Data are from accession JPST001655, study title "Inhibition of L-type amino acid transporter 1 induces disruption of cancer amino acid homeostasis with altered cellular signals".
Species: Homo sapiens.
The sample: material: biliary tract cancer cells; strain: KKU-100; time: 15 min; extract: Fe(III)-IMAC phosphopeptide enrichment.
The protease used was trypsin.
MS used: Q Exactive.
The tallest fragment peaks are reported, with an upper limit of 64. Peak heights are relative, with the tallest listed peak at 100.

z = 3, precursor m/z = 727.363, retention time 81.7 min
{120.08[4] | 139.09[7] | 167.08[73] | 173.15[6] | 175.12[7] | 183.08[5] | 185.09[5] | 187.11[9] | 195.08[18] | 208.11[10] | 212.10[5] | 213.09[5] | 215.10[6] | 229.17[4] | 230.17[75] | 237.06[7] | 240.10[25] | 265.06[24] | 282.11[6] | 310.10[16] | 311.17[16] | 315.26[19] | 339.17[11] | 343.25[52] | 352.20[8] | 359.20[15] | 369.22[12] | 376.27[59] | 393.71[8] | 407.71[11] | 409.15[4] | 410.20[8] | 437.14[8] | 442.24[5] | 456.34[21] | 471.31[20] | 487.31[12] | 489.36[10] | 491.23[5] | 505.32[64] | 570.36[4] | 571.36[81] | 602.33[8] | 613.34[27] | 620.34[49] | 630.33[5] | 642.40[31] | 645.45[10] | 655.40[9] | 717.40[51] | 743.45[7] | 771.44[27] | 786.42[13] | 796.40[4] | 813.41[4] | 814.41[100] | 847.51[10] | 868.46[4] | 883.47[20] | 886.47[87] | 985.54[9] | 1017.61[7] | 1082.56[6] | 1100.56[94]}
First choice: [TMT6plex]-LLDAEDVDVPS[Phospho]PDEK[TMT6plex]
Confidence: high
Modified residues: a TMT 6/10/11-plex tag on the N-terminus, phosphorylation on S11 and a TMT 6/10/11-plex tag on K15; Monoisotopic mass: 2179.0703 Da; Cleavages seen: 13 of 14; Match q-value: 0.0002; Neutral mass: 2179.067 Da
Interpreted peaks:
1100.56 → b8+
886.47 → b6+
571.36 → b3+
230.17 → intact tag
505.32 → y2+
376.27 → y1+
343.25 → b1+
717.40 → y4+
620.34 → y3+
642.40 → b4+
771.44 → b5+
265.06 → int. PS[Phospho]
456.34 → b2+
883.47 → y6-H3PO4+
315.26 → a1+
359.20 → y4++
786.42 → y5-H3PO4+
487.31 → y2-H2O+
187.11 → int. DV-CO
985.54 → b7+
602.33 → y3-H2O+
393.71 → y5-H3PO4++
743.45 → a5+
237.06 → int. PS[Phospho]-CO
1082.56 → b8-H2O+
215.10 → int. DV
491.23 → y6++
213.09 → int. PD
185.09 → int. PD-CO
442.24 → y6-H3PO4++
868.46 → b6-H2O+